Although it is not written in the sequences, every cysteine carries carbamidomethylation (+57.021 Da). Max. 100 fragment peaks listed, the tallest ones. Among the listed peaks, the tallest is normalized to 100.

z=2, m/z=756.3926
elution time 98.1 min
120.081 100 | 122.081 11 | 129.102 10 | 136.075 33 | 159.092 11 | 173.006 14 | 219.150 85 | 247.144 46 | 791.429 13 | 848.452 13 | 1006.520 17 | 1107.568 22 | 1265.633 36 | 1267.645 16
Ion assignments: 120.081 -> imm F, 129.102 -> y1-H2O, 136.075 -> imm Y, 219.150 -> a2, 247.144 -> b2, 791.429 -> y7, 848.452 -> y8, 1006.520 -> y10, 1107.568 -> y11, 1265.633 -> y13
Peptide: FVSATGTGPVDAVYK
Confidence: 0.90
Chemical formula: C69H106N16O22 | Monoisotopic mass: 1510.7668 Da | Explained intensity: 88% | Bond coverage: 5 of 14 | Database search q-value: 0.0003 | Neutral mass: 1510.771 Da

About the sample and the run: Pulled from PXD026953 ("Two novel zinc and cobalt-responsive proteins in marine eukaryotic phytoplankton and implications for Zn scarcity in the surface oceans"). Sample conditions: organism: Thalassiosira pseudonana; strain: CCMP1335; material: whole cells; treatment: zinc added (no cobalt); time: log phase; medium: EDTA-buffered trace metal seawater medium. Digestion protease: trypsin. Run on Q Exactive.